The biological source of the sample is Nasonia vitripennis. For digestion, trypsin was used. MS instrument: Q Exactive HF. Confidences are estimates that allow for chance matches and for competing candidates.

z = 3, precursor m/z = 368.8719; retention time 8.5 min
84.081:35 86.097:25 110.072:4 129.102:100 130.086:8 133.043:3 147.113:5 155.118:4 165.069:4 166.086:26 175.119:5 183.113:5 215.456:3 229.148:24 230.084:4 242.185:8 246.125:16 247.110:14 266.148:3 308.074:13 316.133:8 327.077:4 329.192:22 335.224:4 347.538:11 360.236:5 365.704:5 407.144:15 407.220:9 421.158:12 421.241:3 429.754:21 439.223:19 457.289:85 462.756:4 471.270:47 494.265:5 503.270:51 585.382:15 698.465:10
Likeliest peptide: VM[Oxidation]C[Carbamidomethyl]LKPGRK
Probability correct: 99%
Mass error: -0.4 ppm; Cleavages seen: 7 of 8; Residues whose order the peaks leave open: G7-R8
Matched peaks: imm K-NH3 (84.08); imm L/I (86.10); y(1)-H2O (129.10); y(1)-NH3 (130.09); imm C(cam) (133.04); y(1) (147.11); b(2)-CH4SO (183.11); y(4)^2 (229.15); internal-LK (242.19); b(2) (247.11); internal-M[Oxidation]C[Carbamidomethyl] (308.07); precursor-CH4SO^3 (347.54); y(3) (360.24); b(3) (407.14); internal-M[Oxidation]C[Carbamidomethyl]L (421.16); y(7)-NH3^2 (421.24); y(7)^2 (429.75); y(4) (457.29); y(8)-CH4SO^2 (471.27); y(8)^2 (503.27); y(5) (585.38); y(6) (698.47)